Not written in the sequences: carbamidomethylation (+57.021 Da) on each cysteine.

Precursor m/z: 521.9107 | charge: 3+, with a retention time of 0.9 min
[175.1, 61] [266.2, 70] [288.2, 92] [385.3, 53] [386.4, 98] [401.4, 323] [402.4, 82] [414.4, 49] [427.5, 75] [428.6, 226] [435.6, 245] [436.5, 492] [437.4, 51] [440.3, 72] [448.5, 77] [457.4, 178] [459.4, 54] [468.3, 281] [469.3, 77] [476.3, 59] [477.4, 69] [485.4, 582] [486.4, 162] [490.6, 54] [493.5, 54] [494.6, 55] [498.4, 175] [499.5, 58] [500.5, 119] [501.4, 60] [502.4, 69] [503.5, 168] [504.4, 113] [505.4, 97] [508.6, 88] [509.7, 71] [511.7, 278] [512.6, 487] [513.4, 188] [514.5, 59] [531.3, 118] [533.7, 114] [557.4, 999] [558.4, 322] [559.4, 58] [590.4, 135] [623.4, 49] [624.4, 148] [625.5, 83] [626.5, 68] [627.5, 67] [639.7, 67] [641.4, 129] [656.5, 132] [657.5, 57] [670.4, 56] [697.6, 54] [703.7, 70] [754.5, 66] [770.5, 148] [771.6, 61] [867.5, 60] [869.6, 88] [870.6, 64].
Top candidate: GEVVLGDEFSPDGSR
ID confidence: 0.90
Other contenders: -
Modified residues: none; Formula: C66H102N18O26; Monoisotopic mass: 1562.7213 Da; Bond coverage: 6 of 14; Order taken from the database: G1-V4, G6-D7, E8-S10, P11-D12, G13-S14
Interpreted peaks:
- 175.1: y_1
- 385.3: b_4
- 498.4: b_5
- 499.5: b_5 isotope
- 531.3: y_5
- 533.7: y_10++
- 590.4: y_11++
- 623.4: b_12++
- 670.4: b_7

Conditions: Enzymatic digestion was performed using trypsin. What were the spectra measured on? LTQ Orbitrap Velos. The fragment scans are low resolution (about ±0.5 m/z).